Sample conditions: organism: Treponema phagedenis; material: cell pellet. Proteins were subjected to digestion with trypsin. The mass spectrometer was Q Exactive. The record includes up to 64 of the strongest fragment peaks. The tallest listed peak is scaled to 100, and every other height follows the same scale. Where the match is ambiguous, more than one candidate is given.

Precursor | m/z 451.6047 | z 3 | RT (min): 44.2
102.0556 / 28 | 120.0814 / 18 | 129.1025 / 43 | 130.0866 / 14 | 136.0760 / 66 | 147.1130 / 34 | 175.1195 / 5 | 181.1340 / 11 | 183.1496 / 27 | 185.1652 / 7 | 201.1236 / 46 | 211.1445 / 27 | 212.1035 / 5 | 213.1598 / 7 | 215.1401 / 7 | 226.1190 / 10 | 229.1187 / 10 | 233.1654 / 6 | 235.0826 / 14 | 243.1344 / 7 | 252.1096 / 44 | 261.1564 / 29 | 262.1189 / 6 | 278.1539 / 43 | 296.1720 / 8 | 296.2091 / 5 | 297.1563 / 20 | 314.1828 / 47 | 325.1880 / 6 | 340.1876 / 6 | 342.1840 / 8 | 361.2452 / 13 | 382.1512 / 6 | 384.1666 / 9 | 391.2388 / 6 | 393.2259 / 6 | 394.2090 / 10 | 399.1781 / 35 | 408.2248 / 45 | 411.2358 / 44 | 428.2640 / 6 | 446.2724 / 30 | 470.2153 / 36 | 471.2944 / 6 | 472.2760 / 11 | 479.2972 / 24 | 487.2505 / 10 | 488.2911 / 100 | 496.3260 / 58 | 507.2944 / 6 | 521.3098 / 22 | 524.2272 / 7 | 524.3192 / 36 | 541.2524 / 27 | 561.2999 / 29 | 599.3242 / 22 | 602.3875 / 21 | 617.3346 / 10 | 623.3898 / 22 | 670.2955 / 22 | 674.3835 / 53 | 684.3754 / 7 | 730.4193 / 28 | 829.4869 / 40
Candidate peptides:
#1 KANPIVLEPIMK | confident
Modifications: none
Chemical formula: C62H109N15O16S
Theoretical neutral mass: 1351.7897 Da
Error: +1.9 ppm
Residues the ladder does not order: K1-N3
Peak annotations:
| m/z | ion |
|---|---|
| 147.1130 | y1 |
| 278.1539 | y2 |
| 391.2388 | y3 |
| 488.2911 | y4 |
| 617.3346 | y5 |
| 730.4193 | y6 |
| 829.4869 | y7 |
| 314.1828 | b3 |
| 411.2358 | b4 |
| 524.3192 | b5 |
| 623.3898 | b6 |
| 129.1025 | y1-H2O |
| 130.0866 | y1-NH3 |
| 599.3242 | y5-H2O |
| 296.1720 | b3-H2O |
| 297.1563 | b3-NH3 |
| 393.2259 | b4-H2O |
| 394.2090 | b4-NH3 |
| 507.2944 | b5-NH3 |
| 496.3260 | a5 |
| 325.1880 | NPI internal |
| 340.1876 | LEP internal |
| 342.1840 | PIM internal |
| 102.0556 | Imm-E |
Likely also present: NHFAAEYIFNK (3+, m/z 451.89): b2 252.1096, y2 261.1564, b3 399.1781, y3 408.2248, b4 470.2153, y4 521.3098, b5 541.2524, b6 670.2955, y5 684.3754